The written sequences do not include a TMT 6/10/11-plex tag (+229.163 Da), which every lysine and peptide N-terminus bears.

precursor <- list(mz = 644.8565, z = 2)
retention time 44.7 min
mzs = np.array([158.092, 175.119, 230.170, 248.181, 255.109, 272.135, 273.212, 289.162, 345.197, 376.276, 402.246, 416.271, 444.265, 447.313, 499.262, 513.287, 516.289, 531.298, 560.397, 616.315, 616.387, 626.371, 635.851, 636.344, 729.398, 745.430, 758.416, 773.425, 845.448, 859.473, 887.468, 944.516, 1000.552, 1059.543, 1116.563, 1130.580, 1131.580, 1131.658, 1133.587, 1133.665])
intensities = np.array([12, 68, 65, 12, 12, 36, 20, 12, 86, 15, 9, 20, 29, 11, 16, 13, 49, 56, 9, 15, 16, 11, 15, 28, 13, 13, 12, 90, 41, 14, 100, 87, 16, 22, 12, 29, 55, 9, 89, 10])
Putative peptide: DVSLENINR - 0.99
Modified residues: only the fixed ones
Elemental formula: C51[13C]4H94N15[15N]O19
Calculated mass: 1287.6986 Da
Bond coverage: 7 of 8
Taxon: Drosophila melanogaster
Measured neutral mass: 1287.698 Da
Order not shown by the fragments: L4-E5
Identified fragments:
- 158.092: y1-NH3
- 175.119: y1
- 230.170: whole tag
- 272.135: y2-NH3
- 289.162: y2
- 345.197: b1
- 402.246: y3
- 416.271: a2
- 444.265: b2
- 499.262: y4-NH3
- 513.287: b3-H2O
- 516.289: y4
- 531.298: b3
- 626.371: b4-H2O
- 635.851: parent-H2O^2
- 636.344: parent-NH3^2
- 745.430: a5
- 758.416: y6
- 773.425: b5
- 845.448: y7
- 859.473: a6
- 887.468: b6
- 944.516: y8
- 1000.552: b7

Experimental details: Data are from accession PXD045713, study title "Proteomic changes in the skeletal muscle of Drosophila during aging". The sample under study is from Drosophila melanogaster. Thoraces (50 per sample) homogenised in 8 M urea, LysC/trypsin digestion, TMT 10-plex labelling, pooled, basic pH reverse-phase fractionation, acidic pH C18 nanoLC-MS/MS on Orbitrap Fusion, data-dependent HCD. Experimental condition: run type: fraction series; strain: w1118; material: thorax (skeletal muscle), male; mixed conditions: age 1 week and 8 weeks; fraction: 7. Protease for the digest: trypsin. Instrument: Orbitrap Fusion, HCD.